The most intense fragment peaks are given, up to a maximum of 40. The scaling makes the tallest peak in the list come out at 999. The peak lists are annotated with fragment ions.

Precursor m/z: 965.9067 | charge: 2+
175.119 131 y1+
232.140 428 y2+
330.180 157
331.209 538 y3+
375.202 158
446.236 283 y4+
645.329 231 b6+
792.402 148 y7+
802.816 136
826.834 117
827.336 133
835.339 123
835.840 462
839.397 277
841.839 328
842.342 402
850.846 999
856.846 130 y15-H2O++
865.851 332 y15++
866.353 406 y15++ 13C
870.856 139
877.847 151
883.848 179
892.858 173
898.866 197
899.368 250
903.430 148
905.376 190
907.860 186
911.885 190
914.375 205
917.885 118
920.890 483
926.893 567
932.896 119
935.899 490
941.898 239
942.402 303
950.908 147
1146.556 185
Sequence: LSPPYSSPQEFAQDVGR, carrying an iron(III) ion in place of three protons (+52.911 Da) at an undetermined site (prob. 40%)

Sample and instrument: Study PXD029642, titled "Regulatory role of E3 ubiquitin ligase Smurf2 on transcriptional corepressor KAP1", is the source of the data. The sample is from Homo sapiens. Conditions of this sample: strain: HEK293T; material: cells; genotype: FLAG-KAP1 overexpression. Digestion: trypsin. Instrument: Q Exactive (fragmentation by HCD).